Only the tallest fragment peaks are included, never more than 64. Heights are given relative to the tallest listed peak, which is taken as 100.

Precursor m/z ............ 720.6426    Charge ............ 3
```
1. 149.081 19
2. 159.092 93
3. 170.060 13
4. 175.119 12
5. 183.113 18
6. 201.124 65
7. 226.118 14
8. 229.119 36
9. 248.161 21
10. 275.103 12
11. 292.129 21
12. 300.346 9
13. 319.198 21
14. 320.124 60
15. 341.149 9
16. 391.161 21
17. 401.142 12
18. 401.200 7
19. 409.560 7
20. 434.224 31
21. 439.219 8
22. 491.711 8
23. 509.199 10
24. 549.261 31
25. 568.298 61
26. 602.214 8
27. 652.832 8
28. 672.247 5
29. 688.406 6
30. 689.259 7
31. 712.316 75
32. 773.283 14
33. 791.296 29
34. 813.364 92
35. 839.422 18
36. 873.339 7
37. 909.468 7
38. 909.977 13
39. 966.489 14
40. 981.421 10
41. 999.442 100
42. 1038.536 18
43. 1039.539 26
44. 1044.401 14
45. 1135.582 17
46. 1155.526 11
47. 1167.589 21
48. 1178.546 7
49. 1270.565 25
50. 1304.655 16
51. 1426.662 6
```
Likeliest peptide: (fo)-QYANDNGVDGVWTYDDATK - fairly high
Precursor mass error: -0.9 ppm | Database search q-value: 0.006 | From protein: Immunoglobulin G-binding protein G (spg, P06654) | Order not fixed by the main ion series: Q1-Y2, N4-N6, G10-V11, Y14-D15, T18-K19
Assigned peaks:
ion	m/z
y8	999.442
imm(W)	159.092
y7	813.364
y6	712.316
b2	320.124
y4	434.224
b7	791.296
y11	1270.565
y3	319.198
a2	292.129
b3	391.161
y2	248.161
b10-H2O	1044.401
b7-H2O	773.283
internal-NDNG	401.142
y10	1155.526
y8-NH3(2+)	491.711
b8-NH3	873.339
y13	1426.662

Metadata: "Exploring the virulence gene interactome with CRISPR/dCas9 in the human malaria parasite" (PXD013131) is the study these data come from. This one is from Plasmodium falciparum 3D7. The sample: strain: 3D7. Cleaved with trypsin. Measured on Q Exactive HF-X (HCD).